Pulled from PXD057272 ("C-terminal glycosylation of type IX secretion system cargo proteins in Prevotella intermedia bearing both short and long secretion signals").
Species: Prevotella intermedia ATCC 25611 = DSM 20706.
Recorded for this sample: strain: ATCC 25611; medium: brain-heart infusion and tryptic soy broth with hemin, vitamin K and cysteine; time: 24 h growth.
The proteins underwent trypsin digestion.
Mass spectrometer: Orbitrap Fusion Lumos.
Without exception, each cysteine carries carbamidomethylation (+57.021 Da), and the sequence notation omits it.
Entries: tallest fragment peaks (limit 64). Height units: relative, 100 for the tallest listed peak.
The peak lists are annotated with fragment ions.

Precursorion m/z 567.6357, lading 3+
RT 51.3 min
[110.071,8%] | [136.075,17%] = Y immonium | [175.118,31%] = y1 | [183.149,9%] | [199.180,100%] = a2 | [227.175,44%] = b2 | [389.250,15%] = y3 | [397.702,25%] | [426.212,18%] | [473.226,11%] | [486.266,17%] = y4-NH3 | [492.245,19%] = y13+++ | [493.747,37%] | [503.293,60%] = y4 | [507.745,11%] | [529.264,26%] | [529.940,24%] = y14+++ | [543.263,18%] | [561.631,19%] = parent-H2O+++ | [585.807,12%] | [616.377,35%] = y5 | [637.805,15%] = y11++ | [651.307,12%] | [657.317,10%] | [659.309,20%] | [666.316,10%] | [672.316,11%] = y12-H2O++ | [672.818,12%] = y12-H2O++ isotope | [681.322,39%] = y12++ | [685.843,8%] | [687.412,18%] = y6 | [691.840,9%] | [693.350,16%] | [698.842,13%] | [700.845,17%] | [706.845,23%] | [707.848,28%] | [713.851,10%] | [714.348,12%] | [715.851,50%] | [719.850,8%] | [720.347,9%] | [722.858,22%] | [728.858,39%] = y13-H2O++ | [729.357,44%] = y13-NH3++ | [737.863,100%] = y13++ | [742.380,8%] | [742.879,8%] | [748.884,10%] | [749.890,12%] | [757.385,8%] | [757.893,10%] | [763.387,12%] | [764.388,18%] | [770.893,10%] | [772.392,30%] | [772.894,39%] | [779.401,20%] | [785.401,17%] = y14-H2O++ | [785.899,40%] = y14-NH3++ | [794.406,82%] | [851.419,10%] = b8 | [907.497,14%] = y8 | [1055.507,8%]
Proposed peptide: ILLSSLEGYAINTIR, carrying a calcium ion in place of two protons (+37.947 Da) at an undetermined site
Reliability: 90%
Protein match: DNA-directed RNA polymerase subunit alpha (rpoA, A0A2G8I966)
Position in protein: 44-58
Organism: Prevotella intermedia